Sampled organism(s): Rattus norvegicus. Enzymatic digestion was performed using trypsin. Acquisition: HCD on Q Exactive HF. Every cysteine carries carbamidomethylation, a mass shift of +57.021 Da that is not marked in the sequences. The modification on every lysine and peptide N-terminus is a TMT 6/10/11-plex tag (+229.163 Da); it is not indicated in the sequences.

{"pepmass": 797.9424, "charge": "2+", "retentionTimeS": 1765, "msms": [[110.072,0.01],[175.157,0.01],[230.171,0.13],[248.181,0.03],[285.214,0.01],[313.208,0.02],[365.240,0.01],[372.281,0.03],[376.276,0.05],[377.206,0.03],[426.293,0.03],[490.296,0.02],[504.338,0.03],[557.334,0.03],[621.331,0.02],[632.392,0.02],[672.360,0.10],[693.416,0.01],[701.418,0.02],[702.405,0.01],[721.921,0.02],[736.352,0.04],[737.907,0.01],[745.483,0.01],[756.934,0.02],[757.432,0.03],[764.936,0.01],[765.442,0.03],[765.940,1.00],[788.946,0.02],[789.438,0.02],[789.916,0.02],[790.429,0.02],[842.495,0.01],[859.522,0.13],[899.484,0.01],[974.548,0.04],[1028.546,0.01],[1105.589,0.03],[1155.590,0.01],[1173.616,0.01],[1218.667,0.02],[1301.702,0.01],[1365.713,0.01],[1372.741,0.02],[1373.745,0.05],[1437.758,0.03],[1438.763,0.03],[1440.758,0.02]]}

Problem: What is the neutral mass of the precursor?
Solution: 1593.870 Da. Working: subtract the proton mass 1.00728 from the m/z, then multiply by 2.

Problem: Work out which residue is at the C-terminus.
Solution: Lysine (K).

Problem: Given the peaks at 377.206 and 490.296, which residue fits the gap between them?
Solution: Taking the difference yields 113.090, in agreement with leucine or isoleucine (L/I), residue mass 113.084.

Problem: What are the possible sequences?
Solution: M[Oxidation]IMN[Deamidated]NIQQK 99%

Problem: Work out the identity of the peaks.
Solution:
230.171,intact tag
376.276,y1
377.206,b1
426.293,b2-64
490.296,b2
504.338,y2
557.334,b3-64
621.331,b3
632.392,y3
672.360,b4-64
736.352,b4
745.483,y4
765.940,parent-64^2
788.946,parent-18^2
789.438,parent-17^2
842.495,y5-17
859.522,y5
899.484,b6-64
974.548,y6
1105.589,y7
1218.667,y8